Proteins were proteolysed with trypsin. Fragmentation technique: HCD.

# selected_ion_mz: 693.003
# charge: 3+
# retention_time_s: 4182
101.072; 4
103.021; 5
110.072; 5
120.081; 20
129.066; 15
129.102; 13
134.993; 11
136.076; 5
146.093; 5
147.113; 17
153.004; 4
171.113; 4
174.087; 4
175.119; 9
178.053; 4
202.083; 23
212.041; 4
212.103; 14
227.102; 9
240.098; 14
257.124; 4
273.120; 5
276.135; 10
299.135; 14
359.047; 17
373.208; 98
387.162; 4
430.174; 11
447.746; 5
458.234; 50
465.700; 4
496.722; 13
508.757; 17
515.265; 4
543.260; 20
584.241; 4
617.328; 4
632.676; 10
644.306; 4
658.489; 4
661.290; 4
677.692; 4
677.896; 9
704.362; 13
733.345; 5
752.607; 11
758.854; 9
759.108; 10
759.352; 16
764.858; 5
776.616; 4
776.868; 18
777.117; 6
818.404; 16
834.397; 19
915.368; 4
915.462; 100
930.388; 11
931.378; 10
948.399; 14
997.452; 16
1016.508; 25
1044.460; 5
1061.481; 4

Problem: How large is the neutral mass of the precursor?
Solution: The m/z less the proton mass (1.00728), all multiplied by 3, is 2075.987 Da.

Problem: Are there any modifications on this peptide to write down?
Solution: The answer is no.

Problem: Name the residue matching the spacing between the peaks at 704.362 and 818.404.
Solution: The match is asparagine (N): gap 114.042, residue mass 114.043.

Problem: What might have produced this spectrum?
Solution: NSANNTTTSGLTPNSMIPEK (near certain)

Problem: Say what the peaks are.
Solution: {"147.113": "y1+", "373.208": "y3+", "617.328": "y5+", "704.362": "y6+", "818.404": "y7+", "915.462": "y8+", "458.234": "y8++", "1016.508": "y9+", "508.757": "y9++", "202.083": "b2+", "273.120": "b3+", "387.162": "b4+", "948.399": "b10+", "1061.481": "b11+", "129.102": "y1-H2O+", "584.241": "b6-H2O+", "930.388": "b10-H2O+", "931.378": "b10-NH3+", "1044.460": "b11-NH3+", "174.087": "a2+", "171.113": "internal GL", "212.103": "internal PN", "227.102": "internal PE", "299.135": "internal PNS", "430.174": "internal PNSM", "543.260": "internal PNSMI"}